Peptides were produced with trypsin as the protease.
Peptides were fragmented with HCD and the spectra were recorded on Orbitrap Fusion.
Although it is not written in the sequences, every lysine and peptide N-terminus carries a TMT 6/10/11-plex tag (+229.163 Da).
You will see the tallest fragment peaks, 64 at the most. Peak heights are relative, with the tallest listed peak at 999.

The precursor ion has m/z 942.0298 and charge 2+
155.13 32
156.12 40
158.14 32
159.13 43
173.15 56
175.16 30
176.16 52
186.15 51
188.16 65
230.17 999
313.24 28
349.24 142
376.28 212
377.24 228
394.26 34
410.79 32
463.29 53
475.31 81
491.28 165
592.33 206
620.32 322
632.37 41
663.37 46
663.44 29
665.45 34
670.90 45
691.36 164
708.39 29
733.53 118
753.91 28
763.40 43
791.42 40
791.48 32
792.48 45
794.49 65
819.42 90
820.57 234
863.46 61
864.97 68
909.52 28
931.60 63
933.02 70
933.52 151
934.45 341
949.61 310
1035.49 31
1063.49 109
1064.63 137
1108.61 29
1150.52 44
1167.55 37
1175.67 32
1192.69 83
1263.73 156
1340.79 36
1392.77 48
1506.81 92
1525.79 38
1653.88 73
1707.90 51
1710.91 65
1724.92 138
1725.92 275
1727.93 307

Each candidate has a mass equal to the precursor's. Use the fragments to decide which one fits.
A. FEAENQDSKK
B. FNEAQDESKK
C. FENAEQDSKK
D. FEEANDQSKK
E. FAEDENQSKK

The answer is B, FNEAQDESKK. Matching b and y ions: 8 for A, 19 for B, 13 for C, 8 for D and 8 for E.

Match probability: 0.99
Fragment assignments:
230.17: intact tag
349.24: a1
376.28: y1
377.24: b1
463.29: a2
491.28: b2
592.33: a3
620.32: b3
632.37: y7++
663.37: a4
691.36: b4
733.53: y2
753.91: y9++
791.42: a5
819.42: b5
820.57: y3
931.60: y4-H2O
933.02: precursor-H2O++
933.52: precursor-NH3++
934.45: b6
949.61: y4
1035.49: a7
1063.49: b7
1064.63: y5
1150.52: b8
1175.67: y6-NH3
1192.69: y6
1263.73: y7
1392.77: y8
1506.81: y9